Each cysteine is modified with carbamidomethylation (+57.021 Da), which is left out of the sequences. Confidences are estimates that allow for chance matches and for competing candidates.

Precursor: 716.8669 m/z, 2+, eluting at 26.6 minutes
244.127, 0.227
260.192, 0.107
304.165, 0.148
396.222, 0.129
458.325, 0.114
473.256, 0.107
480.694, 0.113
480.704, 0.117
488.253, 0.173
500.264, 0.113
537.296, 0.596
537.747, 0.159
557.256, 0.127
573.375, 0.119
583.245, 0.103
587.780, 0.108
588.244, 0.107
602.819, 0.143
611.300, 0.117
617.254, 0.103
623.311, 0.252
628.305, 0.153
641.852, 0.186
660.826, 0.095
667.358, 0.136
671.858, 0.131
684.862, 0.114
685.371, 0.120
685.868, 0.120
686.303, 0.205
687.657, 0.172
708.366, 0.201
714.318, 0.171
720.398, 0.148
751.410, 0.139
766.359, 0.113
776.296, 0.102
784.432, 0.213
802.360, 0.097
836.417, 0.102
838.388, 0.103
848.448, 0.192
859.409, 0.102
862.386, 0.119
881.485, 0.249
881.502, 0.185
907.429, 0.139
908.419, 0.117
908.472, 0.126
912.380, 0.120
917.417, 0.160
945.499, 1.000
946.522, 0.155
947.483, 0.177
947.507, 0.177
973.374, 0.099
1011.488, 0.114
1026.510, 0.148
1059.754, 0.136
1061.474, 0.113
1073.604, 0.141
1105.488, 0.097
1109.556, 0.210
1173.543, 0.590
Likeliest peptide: LMDKPEM[Oxidation]NVVLK
Reliability: fairly confident
Modifications: oxidation on M7
Formula: C62H109N15O19S2
Mass error: -19.0 ppm
Backbone bonds with an ion: 6 of 11
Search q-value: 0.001
Measured neutral mass: 1431.719 Da
Cleavage: one end was not made by the enzyme
Fragment assignments:
- 945.499: y8
- 537.296: y9²⁺
- 1173.543: b10
- 1109.556: b10-CH4SO
- 708.366: parent-NH3²⁺
- 848.448: y7
- 881.502: y8-CH4SO
- 488.253: b4
- 537.747: b9²⁺
- 1073.604: y9
- 458.325: y4
- 260.192: y2
- 473.256: y8²⁺

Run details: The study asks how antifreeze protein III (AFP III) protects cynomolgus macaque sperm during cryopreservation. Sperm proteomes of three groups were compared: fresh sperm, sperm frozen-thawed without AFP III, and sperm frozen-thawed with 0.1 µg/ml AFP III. Experimental condition: organism: Macaca fascicularis; material: sperm. The peptides come from proteins digested with trypsin. The data come from timsTOF Pro.